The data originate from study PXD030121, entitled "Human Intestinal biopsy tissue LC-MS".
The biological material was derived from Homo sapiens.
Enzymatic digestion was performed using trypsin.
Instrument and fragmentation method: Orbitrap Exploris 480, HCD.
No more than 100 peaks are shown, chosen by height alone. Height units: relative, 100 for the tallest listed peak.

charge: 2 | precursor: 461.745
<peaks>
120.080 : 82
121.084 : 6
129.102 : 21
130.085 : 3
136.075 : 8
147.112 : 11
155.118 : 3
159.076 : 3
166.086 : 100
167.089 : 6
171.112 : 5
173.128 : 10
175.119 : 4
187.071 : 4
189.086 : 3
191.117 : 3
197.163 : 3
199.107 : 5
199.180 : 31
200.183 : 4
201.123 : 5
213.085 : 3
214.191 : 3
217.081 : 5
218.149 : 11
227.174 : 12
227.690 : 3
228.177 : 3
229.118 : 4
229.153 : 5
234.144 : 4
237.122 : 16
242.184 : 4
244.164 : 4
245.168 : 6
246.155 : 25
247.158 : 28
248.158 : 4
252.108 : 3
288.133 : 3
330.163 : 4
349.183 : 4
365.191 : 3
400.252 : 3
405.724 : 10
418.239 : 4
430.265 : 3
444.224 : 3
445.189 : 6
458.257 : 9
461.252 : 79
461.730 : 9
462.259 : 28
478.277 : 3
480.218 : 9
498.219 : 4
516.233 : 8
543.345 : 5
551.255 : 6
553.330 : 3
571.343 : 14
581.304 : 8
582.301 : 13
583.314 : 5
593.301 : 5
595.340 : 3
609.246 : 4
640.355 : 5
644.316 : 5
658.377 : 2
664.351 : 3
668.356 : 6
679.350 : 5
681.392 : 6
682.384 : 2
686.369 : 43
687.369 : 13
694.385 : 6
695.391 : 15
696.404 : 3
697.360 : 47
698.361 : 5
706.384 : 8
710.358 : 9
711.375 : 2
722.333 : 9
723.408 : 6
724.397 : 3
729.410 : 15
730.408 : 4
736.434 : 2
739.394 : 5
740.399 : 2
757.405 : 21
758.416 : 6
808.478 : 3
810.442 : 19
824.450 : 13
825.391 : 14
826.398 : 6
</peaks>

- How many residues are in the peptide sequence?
  8 amino acid residues.

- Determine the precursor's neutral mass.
  921.475 Da, found by subtracting 1.00728 from the m/z and multiplying the difference by 2.

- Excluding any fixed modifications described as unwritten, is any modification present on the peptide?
  No modifications to list.

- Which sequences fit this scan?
  KISELDAF, confident

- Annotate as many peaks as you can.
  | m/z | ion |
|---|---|
| 120.08 | imm F |
| 121.08 | imm F 13C |
| 166.09 | y(1) |
| 167.09 | y(1) 13C |
| 214.19 | a(2) |
| 237.12 | y(2) |
| 242.18 | b(2) |
| 330.16 | int ISE |
| 430.27 | a(4) |
| 445.19 | int SELD |
| 458.26 | b(4) |
| 543.35 | a(5) |
| 553.33 | b(5)-18 |
| 571.34 | b(5) |
| 658.38 | a(6) |
| 668.36 | b(6)-18 |
| 686.37 | b(6) |
| 687.37 | b(6) 13C |
| 729.41 | a(7) |
| 730.41 | a(7) 13C |
| 739.39 | b(7)-18 |
| 740.40 | b(7)-18 13C |
| 757.41 | b(7) |

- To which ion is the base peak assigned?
  m/z 166.086, ion y(1), the last residue (F), charge 1+.

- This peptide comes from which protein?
  Proteasome activator complex subunit 1 (PSME1, Q06323), residues 36 to 43.

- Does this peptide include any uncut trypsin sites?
  After K1; 1 in total.

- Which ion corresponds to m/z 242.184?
  The ion b(2) accounts for m/z 242.184: the first 2 residues (KI), charge 1+.